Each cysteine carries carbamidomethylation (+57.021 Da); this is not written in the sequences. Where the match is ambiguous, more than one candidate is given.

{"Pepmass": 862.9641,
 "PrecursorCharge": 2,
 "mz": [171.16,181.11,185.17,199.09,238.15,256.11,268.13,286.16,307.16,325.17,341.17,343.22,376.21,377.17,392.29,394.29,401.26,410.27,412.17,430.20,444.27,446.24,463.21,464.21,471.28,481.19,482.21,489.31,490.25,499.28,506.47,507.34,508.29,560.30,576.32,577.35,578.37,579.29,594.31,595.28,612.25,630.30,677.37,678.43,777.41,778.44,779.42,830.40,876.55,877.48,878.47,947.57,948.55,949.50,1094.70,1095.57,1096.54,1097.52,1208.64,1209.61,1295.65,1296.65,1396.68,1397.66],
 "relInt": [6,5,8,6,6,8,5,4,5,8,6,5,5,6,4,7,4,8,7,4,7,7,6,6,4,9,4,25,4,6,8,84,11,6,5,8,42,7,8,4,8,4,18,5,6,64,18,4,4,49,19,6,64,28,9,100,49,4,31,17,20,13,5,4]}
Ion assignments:
mz,ion
185.17,y1
256.11,y2
410.27,y4
507.34,y5
578.37,y6
677.37,y7
778.44,y8
877.48,y9
948.55,y10
1095.57,y11
1208.64,y12
1295.65,y13
1396.68,y14
430.20,b5
630.30,b7
777.41,b8
947.57,b10
238.15,y2-H2O
392.29,y4-H2O
489.31,y5-H2O
560.30,y6-H2O
412.17,b5-H2O
499.28,b6-H2O
612.25,b7-H2O
830.40,b9-H2O
508.29,y5+i
579.29,y6+i
678.43,y7+i
779.42,y8+i
878.47,y9+i
949.50,y10+i
1096.54,y11+i
1209.61,y12+i
1296.65,y13+i
1397.66,y14+i
Likeliest peptide: SSGPTSLFAVTVAPPGAR(+10)
Posterior probability: 0.99
Modifications: a heavy SILAC label on R18 | Chemical formula: C70[13C]6H123N17[15N]4O24 | Mass error: +0.2 ppm | Explained intensity: 82% | Protein match: Heterogeneous nuclear ribonucleoprotein U (HNRNPU, Q00839) | Residues: 187-204 | Neutral mass: 1723.914 Da

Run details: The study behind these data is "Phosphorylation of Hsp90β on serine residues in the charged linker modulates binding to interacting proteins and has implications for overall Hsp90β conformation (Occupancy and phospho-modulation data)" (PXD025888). The sample was prepared from Homo sapiens. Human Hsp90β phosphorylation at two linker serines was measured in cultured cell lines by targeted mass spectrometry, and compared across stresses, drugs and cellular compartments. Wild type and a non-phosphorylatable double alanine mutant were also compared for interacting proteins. Data were collected on Orbitrap Fusion. Low-resolution MS/MS; allow 0.5 m/z on fragment masses.